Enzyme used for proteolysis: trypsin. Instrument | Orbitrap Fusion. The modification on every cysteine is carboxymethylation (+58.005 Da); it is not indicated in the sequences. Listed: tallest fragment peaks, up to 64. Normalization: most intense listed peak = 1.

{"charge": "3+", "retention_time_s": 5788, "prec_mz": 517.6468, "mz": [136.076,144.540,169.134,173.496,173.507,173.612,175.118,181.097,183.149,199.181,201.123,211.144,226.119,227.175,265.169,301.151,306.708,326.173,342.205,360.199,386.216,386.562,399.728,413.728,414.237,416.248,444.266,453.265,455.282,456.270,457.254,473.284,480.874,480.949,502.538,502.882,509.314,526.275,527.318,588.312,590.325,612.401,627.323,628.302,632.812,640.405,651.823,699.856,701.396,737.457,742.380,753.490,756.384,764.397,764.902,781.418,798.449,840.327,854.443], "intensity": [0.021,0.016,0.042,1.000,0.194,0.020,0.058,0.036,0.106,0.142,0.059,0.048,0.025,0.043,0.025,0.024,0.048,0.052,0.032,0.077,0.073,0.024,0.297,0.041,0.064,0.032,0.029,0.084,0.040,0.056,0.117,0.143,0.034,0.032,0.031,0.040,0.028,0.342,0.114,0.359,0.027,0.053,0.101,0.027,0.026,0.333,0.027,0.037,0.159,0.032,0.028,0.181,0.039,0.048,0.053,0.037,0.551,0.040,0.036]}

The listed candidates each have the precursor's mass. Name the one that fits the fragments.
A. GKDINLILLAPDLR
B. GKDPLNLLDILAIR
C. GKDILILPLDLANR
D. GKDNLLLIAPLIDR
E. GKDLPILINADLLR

Option: C; peptide: GKDILILPLDLANR.

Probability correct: 99%
Identified fragments: 175.118 [y1+] | 183.149 [internal LP-CO] | 199.181 [internal IL-CO] | 211.144 [internal LP] | 227.175 [internal IL] | 301.151 [b3+] | 326.173 [internal PLD] | 342.205 [internal DIL] | 360.199 [y3+] | 399.728 [y7++] | 414.237 [b4+] | 456.270 [y8++] | 473.284 [y4+] | 509.314 [b5-H2O+] | 527.318 [b5+] | 588.312 [y5+] | 640.405 [b6+] | 701.396 [y6+] | 753.490 [b7+] | 781.418 [y7-NH3+] | 798.449 [y7+]